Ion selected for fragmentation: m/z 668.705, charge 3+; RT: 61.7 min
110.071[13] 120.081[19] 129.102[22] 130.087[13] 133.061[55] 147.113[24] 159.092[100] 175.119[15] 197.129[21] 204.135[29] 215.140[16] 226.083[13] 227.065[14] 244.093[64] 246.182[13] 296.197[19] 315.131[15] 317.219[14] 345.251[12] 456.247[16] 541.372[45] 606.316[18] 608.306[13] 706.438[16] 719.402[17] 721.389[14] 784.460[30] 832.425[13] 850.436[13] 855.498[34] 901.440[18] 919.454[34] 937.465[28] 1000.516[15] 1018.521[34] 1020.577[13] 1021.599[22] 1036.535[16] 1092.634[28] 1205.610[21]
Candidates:
1. ELLDHLESVLANEPVVVK 99%
Mods: none
Theoretical neutral mass: 2003.0939 Da
Bonds covered: 11 of 17
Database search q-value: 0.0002
Order not shown by the fragments: E1-H5, N12-E13, P14-V15
Identified fragments:
110.071: H immonium
129.102: y1-H2O
130.087: y1-NH3
147.113: y1
215.140: a2
246.182: y2
296.197: internal-PVV
315.131: internal-ANE
345.251: y3
541.372: y5
608.306: b5
721.389: b6
784.460: y7
832.425: b7-H2O
850.436: b7
855.498: y8
919.454: b8-H2O
937.465: b8
1018.521: b9-H2O
1036.535: b9

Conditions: Biological source: Triticum aestivum. Recorded for this sample: material: protoplasts; genotype: transient expression of TaSGT1-GFP; treatment: bait TaSGT1-GFP; time: 16 h after transfection; extract: immunoprecipitation eluate. The digestion used trypsin. For these spectra the fragmentation method was HCD.